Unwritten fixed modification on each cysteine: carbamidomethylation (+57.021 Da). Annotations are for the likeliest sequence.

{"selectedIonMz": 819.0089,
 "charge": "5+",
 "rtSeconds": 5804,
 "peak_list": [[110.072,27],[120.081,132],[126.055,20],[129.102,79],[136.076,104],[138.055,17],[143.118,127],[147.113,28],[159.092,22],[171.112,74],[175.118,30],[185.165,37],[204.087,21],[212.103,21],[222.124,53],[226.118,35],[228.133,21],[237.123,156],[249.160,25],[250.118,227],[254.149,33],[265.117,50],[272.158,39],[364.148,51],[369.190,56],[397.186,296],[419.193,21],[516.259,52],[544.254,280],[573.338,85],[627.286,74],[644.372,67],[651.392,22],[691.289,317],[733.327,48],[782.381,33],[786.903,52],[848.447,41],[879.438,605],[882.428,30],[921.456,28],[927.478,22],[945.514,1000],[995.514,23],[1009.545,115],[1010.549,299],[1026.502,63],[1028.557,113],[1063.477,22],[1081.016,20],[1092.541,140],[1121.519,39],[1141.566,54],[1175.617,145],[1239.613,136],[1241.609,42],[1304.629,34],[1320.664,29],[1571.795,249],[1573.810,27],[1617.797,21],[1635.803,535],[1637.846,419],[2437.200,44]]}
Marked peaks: 147.113 -> y1 +K, 782.381 -> y7, 879.438 -> y8 +P, 1026.502 -> y9 +F, 171.112 -> b2 +AV, 272.158 -> b3 +T, 129.102 -> y1-18, 254.149 -> b3-18, 143.118 -> a2, 110.072 -> imm. H, 120.081 -> imm. F, 136.076 -> imm. Y
Proposed peptide: AVTYLNDPNVHFIGTNNDIERPSPSANKFPGTGCFIK
ID confidence: 0.60
Not ruled out: anything else, 0.40

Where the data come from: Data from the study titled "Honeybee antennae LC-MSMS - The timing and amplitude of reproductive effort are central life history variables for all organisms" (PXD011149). Species: Apis mellifera. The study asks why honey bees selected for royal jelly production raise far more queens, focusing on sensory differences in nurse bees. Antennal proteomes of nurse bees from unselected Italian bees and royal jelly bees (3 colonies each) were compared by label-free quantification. Digestion protease: trypsin. Which instrument? Q Exactive.